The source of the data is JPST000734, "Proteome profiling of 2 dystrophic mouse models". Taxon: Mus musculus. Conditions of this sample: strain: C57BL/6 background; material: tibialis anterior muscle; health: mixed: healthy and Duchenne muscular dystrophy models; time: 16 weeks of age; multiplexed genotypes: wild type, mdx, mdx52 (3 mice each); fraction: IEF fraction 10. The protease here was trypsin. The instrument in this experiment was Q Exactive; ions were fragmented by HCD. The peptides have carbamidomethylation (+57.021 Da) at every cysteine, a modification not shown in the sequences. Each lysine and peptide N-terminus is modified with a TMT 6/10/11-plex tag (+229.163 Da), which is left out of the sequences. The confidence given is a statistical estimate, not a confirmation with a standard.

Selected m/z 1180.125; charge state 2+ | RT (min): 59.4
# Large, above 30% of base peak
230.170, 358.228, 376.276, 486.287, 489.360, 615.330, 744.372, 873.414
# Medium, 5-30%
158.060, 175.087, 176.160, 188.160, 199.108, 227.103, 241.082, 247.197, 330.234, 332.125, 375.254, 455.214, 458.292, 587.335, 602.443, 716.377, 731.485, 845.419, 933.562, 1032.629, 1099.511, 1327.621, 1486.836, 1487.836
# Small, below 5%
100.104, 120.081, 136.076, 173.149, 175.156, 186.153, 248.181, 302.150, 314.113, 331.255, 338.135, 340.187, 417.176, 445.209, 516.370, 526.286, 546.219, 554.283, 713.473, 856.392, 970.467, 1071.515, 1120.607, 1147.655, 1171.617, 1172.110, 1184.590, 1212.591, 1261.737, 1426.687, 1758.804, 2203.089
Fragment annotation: 376.276 y1 +K | 489.360 y2 +L | 602.443 y3 +L | 731.485 y4 +E | 933.562 y5 +W[Oxidation] | 1032.629 y6 +V | 1147.655 y7 +D | 1486.836 y10 +PEI | 358.228 b1 +Q | 486.287 b2 +Q | 615.330 b3 +E | 744.372 b4 +E | 873.414 b5 +E | 970.467 b6 +P | 1099.511 b7 +E | 1212.591 b8 +I | 1327.621 b9 +D | 1426.687 b10 +V | 713.473 y4-H2O | 856.392 b5-NH3 | 330.234 a1 | 458.292 a2 | 587.335 a3 | 716.377 a4 | 845.419 a5 | 1071.515 a7 | 1171.617 parent-NH3++ | 199.108 EP-CO internal | 227.103 EP internal | 302.150 VW[Oxidation] internal | 314.113 W[Oxidation]E-H2O internal | 332.125 W[Oxidation]E internal | 340.187 PEI internal | 417.176 DVW[Oxidation] internal | 445.209 W[Oxidation]EL internal | 455.214 PEID internal | 546.219 DVW[Oxidation]E internal | 554.283 PEIDV internal | 230.170 cleaved tag | 1172.110 parent-NH3++ isotope | 1487.836 y10 isotope
Best match: QQEEEPEIDVW[Oxidation]ELLK
Certainty: 0.90
Mods: oxidation on W11 | Elemental formula: C100[13C]8H169N21[15N]2O35 | Calculated mass: 2358.2361 Da | Explained intensity: 86% | Cleavages seen: 14 of 14 | Protein match: Myosin-binding protein C, slow-type (Mybpc1, A0A571BEN1) | Location: 188-202 | Organism: Mus musculus